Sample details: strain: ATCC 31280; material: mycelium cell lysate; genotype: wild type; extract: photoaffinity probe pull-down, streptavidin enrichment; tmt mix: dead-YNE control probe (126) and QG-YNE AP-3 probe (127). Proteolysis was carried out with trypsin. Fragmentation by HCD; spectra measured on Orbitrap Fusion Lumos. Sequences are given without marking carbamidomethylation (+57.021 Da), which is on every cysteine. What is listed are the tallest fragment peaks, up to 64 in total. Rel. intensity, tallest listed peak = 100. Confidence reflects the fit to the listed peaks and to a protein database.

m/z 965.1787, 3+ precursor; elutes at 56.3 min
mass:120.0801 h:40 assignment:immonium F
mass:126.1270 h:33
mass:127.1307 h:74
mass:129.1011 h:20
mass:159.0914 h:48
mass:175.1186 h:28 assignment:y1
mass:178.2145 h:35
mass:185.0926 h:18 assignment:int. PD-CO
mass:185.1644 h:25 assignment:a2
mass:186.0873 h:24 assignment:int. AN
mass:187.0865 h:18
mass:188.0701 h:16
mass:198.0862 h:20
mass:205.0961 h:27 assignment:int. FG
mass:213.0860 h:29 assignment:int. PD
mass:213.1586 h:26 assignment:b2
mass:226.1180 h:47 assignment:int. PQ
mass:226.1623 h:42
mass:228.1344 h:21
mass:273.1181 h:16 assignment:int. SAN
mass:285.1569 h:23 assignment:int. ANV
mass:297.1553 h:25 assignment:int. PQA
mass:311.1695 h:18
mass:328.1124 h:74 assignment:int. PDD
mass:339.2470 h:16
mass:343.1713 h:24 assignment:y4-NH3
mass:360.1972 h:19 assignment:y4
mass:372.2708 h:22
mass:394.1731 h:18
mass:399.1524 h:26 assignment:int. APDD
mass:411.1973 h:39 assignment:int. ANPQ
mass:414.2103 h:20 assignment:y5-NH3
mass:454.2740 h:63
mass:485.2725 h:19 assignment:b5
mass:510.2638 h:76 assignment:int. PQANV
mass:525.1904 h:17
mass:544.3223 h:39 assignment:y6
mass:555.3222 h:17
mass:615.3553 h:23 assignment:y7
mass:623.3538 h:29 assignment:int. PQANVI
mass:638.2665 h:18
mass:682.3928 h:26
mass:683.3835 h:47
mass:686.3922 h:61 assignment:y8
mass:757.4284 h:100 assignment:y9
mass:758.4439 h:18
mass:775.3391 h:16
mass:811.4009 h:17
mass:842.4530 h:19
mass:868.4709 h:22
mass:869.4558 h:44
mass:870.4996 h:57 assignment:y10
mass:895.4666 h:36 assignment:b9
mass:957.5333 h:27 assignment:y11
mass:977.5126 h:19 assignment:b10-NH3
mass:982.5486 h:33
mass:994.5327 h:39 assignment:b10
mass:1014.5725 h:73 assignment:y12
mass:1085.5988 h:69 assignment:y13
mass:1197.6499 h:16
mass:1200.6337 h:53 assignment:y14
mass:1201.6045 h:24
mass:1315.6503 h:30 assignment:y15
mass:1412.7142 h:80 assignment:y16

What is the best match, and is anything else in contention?
LVSANPQANVIVFGAPDDAGSIAAAIAGGAR - 99%

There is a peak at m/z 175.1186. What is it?
At m/z 175.1186: y1, corresponding to the last residue (R), charge 1+.